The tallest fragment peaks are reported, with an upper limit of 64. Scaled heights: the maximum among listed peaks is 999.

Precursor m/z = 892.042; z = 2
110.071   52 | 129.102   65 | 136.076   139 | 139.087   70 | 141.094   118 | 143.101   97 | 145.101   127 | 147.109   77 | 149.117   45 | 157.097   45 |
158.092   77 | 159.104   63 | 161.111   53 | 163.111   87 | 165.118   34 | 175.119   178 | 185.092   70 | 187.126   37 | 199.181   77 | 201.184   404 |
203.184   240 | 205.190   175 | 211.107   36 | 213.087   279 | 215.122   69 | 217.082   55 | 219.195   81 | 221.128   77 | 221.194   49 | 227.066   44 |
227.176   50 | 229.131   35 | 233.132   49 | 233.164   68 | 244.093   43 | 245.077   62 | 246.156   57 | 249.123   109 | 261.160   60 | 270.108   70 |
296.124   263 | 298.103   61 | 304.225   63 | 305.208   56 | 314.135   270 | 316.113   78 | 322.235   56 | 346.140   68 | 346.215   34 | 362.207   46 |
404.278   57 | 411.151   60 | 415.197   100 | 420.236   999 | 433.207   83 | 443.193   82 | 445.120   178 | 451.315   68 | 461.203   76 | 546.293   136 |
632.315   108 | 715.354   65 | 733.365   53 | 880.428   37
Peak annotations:
- cleaved tag, 305.208
- b1, 420.236
- y1, 451.315
- b3, 632.315
- b4-H2O, 715.354
- b4, 733.365
- b5, 880.428
Putative peptide: [iTRAQ8plex]-DPDTFLIIIK[iTRAQ8plex] - 99%
Modified residues: an iTRAQ 8-plex tag on the N-terminus and an iTRAQ 8-plex tag on K10
Monoisotopic mass: 1782.0752 Da
Cleavages seen: 5 of 9
Protein match: 3-hydroxyisobutyryl-CoA hydrolase, mitochondrial (Hibch, Q5XIE6)
Protein positions: 77-86
Measured neutral mass: 1782.069 Da

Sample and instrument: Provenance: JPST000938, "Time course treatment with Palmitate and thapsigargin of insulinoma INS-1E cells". Sample origin: Rattus rattus. The sample: material: INS-1E insulinoma cells; strain: INS-1E. The protein sample was treated with trypsin for digestion. Spectra were acquired by HCD fragmentation; the instrument was LTQ Orbitrap Velos.